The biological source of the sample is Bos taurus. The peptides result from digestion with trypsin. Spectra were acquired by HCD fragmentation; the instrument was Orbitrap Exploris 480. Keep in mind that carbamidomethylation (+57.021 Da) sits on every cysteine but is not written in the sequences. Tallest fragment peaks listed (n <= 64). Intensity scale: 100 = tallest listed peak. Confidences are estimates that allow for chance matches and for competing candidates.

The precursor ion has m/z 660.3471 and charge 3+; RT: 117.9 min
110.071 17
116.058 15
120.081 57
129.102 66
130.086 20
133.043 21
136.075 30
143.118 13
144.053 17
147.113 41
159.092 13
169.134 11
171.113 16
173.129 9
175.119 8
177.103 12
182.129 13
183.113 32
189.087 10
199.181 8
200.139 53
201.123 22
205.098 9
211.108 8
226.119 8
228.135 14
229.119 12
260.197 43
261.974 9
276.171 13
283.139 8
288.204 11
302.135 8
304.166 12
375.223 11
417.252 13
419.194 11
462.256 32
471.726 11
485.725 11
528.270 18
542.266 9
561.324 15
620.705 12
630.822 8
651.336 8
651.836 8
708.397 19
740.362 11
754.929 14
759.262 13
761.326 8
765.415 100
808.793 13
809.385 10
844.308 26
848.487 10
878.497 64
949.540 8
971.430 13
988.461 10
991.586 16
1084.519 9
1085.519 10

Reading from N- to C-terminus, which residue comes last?
That is lysine (K).

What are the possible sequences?
QVGNKTECALLGFVSDLK (confidence 99%)

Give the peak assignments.
147.11: y1 | 260.20: y2 | 375.22: y3 | 462.26: y4 | 561.32: y5 | 708.40: y6 | 765.42: y7 | 878.50: y8 | 991.59: y9 | 228.14: b2 | 988.46: b9 | 129.10: y1-H2O | 130.09: y1-NH3 | 211.11: b2-NH3 | 740.36: b7-NH3 | 971.43: b9-NH3 | 485.73: b9-H2O²⁺ | 1084.52: b10-NH3 | 542.27: b10-H2O²⁺ | 200.14: a2 | 143.12: int. LG-CO | 171.11: int. LG | 177.10: int. GF-CO | 201.12: int. DL-CO | 205.10: int. GF | 229.12: int. DL | 302.14: int. VSD | 304.17: int. GFV | 417.25: int. LGFV | 120.08: immonium F | 133.04: immonium C(cam) | 1085.52: b10-NH3 iso1

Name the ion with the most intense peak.
m/z 765.415: y7, the last 7 residues (GFVSDLK), charge 1+.

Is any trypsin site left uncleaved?
Missed after K5; count 1.

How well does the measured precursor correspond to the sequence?
Compared with the calculated m/z (660.3471), the error amounts to +0.1 ppm.